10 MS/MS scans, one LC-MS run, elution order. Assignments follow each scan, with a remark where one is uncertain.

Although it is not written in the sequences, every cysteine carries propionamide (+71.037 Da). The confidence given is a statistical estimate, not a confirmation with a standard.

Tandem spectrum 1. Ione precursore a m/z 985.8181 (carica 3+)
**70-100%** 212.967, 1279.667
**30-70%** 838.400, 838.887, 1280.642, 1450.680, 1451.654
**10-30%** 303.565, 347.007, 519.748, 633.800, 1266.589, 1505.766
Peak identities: y13 at 1266.59, y13^2+ at 633.80, y15 +PS at 1450.68, y18^2+ +PGA at 838.40, b14 at 1279.67
Top hit: LQGAPGPHPANPAAPGAPSPGAQAQLGM[+15.9949]GHSP with an M+1 precursor 30% or LQGAPGPHPANPAAPGAPSP[+15.9949]GAQAQLGMGHSP with an M+1 precursor 15% or LQGAPGPHPAN[+0.9840]PAAPGAPSPGAQAQLGM[+15.9949]GHSP 5%

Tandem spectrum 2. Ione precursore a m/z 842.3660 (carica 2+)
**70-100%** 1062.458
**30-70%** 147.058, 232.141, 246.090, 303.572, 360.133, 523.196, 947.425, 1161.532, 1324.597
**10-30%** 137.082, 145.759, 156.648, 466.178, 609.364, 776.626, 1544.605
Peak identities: y2 +GR at 232.14, y9 at 947.43, y10 +N[+0.9840] at 1062.46, y11 +V at 1161.53, y12 +Y at 1324.60, b2 +CA at 246.09, b3 +N at 360.13, b4 +Y at 523.20, a1 at 147.06
Top hit: CANYVN[+0.9840]GNMENAVGR 90%
Mods: deamidation on N6
Protein: Neprilysin (MME, E1BPL8)
Position in protein: 411-425

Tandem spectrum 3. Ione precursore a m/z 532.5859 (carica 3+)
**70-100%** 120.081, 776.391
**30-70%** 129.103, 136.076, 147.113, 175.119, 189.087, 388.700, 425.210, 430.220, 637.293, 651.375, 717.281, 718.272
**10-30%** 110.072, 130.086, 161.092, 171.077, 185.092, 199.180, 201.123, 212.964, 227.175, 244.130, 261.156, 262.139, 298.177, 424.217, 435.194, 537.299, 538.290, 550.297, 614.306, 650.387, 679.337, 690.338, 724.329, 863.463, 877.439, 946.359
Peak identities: y1 +K at 147.11, y2 +N[+0.9840] at 262.14, y3 +Y at 425.21, y4 +L at 538.29, y5 +L at 651.38, y11^2+ at 690.34, b6 at 717.28, y1-H2O at 129.10, y1-NH3 at 130.09, y2-H2O at 244.13, a2 at 189.09, imm. Y at 136.08
Top hit: SEDRNDPMLLYN[+0.9840]K 45% or SEDRN[+0.9840]DPMLLYNK 35%
Positional isomers that this scan does not fully resolve.

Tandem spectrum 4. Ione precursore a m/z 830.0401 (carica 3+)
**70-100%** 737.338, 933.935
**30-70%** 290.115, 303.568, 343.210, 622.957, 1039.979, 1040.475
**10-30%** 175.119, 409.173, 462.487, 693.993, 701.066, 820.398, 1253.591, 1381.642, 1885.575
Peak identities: y1 +R at 175.12, y3 +PA at 343.21, y16^2+ at 933.94, y18^2+ +PD at 1039.98, b4 at 409.17, y7-NH3 at 820.40, b3-H2O at 290.12, y18^2+ isotope at 1040.48
Top hit: GSYTPDPCDVQTEVSEDHLPAR with an M+1 precursor 60%

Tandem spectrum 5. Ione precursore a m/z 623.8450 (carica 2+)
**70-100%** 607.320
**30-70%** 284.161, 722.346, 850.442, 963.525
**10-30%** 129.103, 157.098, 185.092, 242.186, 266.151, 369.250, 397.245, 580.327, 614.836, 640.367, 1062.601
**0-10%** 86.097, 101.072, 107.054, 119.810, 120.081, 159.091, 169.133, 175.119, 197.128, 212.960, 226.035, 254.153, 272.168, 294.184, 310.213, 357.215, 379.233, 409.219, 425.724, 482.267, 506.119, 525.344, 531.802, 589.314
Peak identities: y1 +R at 175.12, y3 +SF at 409.22, y5 +PT at 607.32, y6 +D at 722.35, y7 +K at 850.44, y7^2+ at 425.72, y8 +L at 963.53, y8^2+ at 482.27, y9 +V at 1062.60, y9^2+ at 531.80, y10^2+ +P at 580.33, b2 +SP at 185.09, b3 +V at 284.16, b4 +L at 397.25, b5 +K at 525.34, b6 +D at 640.37, y5-H2O at 589.31, b3-H2O at 266.15, b4-H2O at 379.23, a2 at 157.10, a4 at 369.25, p-H2O^2+ at 614.84, int. PV-CO at 169.13, int. PV at 197.13, int. LK at 242.19, int. PVL at 310.21, int. LKD at 357.22, imm. L/I at 86.10, imm. F at 120.08
Top hit: SPVLKDPTSFR 99%
Mods: none
Protein: Adenine phosphoribosyltransferase (APRT, Q56JW4)
Position in protein: 30-40

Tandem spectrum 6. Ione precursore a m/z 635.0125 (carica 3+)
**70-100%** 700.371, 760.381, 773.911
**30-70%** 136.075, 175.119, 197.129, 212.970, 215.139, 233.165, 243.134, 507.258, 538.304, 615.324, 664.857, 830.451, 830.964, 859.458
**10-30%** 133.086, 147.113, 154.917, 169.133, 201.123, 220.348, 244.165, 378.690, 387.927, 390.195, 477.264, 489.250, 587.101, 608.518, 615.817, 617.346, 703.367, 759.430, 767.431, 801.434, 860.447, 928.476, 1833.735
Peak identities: y1 +R at 175.12, y7 at 700.37, y9^2+ +RP at 477.26, y11^2+ +FE at 615.32, y12^2+ +V at 664.86, y14^2+ +FA at 773.91, y15^2+ +L at 830.45, b2 +EL at 243.13, a2 at 215.14
Top hit: ELLFAVFERPQGTPAAR with an M+1 precursor 90%
Mods: none
Protein: Plexin D1 (PLXND1, F1N4C5)
Position in protein: 372-388

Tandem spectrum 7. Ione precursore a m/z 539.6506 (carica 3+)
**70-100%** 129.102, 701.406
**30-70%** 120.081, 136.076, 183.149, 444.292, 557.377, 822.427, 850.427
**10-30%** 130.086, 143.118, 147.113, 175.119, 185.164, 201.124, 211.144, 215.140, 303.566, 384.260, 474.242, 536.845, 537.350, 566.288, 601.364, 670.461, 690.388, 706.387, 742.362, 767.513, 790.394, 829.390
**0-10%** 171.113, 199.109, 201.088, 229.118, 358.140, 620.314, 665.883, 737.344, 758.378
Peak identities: y1 +R at 175.12, y4 +GVL at 444.29, y5 +L at 557.38, y6 +I at 670.46, y7 +P at 767.51, y7^2+ at 384.26, y11^2+ at 601.36, y12^2+ +E at 665.88, y13^2+ +A at 701.41, b7 at 737.34, b8 +L at 850.43, b9^2+ +P at 474.24, b2-NH3 at 199.11, a8 at 822.43, int. LG-CO at 143.12, int. LG at 171.11, int. LP-CO at 183.15, int. AE at 201.09, int. LP at 211.14
Top hit: SKAEELGLPILGVLR plus a sodium ion in place of a proton (+21.982 Da), site not determined 90%
Protein: Acetyl-CoA acyltransferase 1 (ACAA1, Q3ZC41)
Position in protein: 291-305

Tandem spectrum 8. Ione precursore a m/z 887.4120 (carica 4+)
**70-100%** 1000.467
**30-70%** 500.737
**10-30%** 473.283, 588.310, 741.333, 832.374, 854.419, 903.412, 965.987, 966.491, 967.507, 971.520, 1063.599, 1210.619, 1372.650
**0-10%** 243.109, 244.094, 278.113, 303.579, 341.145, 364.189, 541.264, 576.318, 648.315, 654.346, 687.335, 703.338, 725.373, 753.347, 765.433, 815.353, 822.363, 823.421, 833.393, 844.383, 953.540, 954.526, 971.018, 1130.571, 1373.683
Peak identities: y4 at 473.28, y5 +D at 588.31, y6 +D at 703.34, y7 +E at 832.37, y8 +A at 903.41, y9 +P at 1000.47, y9^2+ at 500.74, y11 +PL at 1210.62, b5 at 541.26, b6 +I at 654.35, b7 +A at 725.37, b8 +E at 854.42, b9 +I at 967.51, b10 +Y at 1130.57, b12 +NQ at 1372.65, y7-NH3 at 815.35, int. NQ at 243.11, int. QD at 244.09, int. YN at 278.11, int. PQD at 341.15
Top hit: IPQDSIAEIYNQWEEQGMDSPLPAEDDNAIR with an M+2 precursor 85%
Mods: none
Protein: Nuclear pore complex protein (NUP107, E1BDU0)
Position in protein: 715-745

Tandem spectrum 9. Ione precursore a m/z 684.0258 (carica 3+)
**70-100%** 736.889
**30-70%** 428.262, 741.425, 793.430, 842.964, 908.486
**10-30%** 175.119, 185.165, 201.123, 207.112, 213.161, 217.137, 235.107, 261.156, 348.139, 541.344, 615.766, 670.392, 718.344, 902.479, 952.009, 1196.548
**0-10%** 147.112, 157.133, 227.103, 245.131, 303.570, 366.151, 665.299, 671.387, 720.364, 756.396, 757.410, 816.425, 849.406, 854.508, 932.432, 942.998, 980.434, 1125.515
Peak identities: y1 +R at 175.12, y4 +PGV at 428.26, y5 +I at 541.34, y6 +E at 670.39, y7 +A at 741.43, y8 +L at 854.51, y14^2+ at 736.89, y15^2+ +L at 793.43, y16^2+ +V at 842.96, y17^2+ +M at 908.49, y18^2+ +S at 952.01, b2 +FS at 235.11, b3 +M at 366.15, b10 at 1125.52, y18-H2O^2+ at 943.00, b3-H2O at 348.14, a2 at 207.11, int. VL-CO at 185.17, int. VL at 213.16
Top hit: FSMVLPEVEAALAEIPGVR plus a sodium ion in place of a proton (+21.982 Da), site not determined 90%
Protein: Isochorismatase domain-containing protein 1 (ISOC1, A6QLY4)
Position in protein: 185-203

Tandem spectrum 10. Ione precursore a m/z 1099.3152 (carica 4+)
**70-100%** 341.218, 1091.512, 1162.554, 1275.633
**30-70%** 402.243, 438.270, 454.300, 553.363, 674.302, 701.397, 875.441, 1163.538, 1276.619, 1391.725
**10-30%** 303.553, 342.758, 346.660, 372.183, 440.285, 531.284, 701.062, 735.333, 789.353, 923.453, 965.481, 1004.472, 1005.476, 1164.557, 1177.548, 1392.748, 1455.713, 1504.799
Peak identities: y3 +NIR at 402.24, y4 +E at 531.28, y6 +GL at 701.40, y7 +C at 875.44, y8 +E at 1004.47, y9 +S at 1091.51, y10 +A at 1162.55, y11 +L at 1275.63, b3 +NIL at 341.22, b4 +L at 454.30, b5 +V at 553.36, y8 isotope at 1005.48
Top hit: NILLVPIAFTSDHIETLYELDIEYSQVLASECGLENIR with an M+2 precursor 90%
Mods: only the fixed ones
Protein: Ferrochelatase, mitochondrial (FECH, P22600)
Position in protein: 322-359

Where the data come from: Species of origin: Bos taurus. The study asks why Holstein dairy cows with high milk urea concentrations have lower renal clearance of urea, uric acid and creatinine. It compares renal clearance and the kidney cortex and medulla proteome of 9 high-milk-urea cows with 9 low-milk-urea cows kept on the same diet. The sample: strain: German Holstein; material: kidney cortex and medulla; medium: total mixed ration, 15% crude protein. Digestion enzyme: trypsin. The peptides were measured on Q Exactive HF.